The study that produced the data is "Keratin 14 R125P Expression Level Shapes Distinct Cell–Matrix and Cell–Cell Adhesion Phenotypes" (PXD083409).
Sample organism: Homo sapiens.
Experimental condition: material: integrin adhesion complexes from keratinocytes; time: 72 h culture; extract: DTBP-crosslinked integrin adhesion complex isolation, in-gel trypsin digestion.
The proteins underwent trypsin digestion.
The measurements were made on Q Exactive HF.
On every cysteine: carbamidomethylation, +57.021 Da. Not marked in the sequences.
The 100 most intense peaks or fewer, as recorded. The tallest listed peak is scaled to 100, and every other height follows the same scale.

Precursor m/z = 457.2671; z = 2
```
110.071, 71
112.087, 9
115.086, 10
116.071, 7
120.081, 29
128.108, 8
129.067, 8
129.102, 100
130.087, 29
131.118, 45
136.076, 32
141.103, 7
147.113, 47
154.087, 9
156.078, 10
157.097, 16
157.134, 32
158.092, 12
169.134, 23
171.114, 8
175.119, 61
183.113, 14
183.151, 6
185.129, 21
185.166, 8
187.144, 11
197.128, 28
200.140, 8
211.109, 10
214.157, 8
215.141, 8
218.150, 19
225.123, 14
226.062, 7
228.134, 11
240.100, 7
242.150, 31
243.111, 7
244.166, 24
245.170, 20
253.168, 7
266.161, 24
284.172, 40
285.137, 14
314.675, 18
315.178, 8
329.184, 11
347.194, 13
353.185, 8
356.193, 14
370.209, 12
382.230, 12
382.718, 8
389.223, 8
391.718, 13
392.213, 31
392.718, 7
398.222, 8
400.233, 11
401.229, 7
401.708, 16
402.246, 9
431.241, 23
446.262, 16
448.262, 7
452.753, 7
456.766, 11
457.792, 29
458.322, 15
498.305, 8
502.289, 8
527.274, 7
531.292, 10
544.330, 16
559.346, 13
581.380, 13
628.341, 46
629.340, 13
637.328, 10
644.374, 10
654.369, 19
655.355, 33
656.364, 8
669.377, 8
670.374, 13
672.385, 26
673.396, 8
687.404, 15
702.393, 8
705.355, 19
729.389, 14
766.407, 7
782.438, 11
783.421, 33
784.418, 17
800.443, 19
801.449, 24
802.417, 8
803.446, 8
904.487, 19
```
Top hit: IQQLFHK
Est. probability: 0.99
Modifications: none
Mass error: +1.7 ppm
Bonds covered: 6 of 6
Protein: Angiopoietin-related protein 4 (ANGPTL4, Q9BY76)
Protein's organism: Homo sapiens
Precursor neutral mass: 912.520 Da
Peak identities:
- imm. H, 110.071
- imm. F, 120.081
- y1-H2O, 129.102
- y1-NH3, 130.087
- y1, 147.113
- a2, 214.157
- b2-NH3, 225.123
- b2, 242.150
- y2-H2O, 266.161
- y2, 284.172
- b3-NH3, 353.185
- b3, 370.209
- y6-NH3²⁺, 392.213
- y6-NH3²⁺ iso1, 392.718
- int. LFH, 398.222
- y3, 431.241
- prec-H2O²⁺, 448.262
- y4, 544.330
- y5-NH3, 655.355
- y5-NH3 iso1, 656.364
- y5, 672.385
- y6-NH3, 783.421
- y6-NH3 iso1, 784.418
- y6, 800.443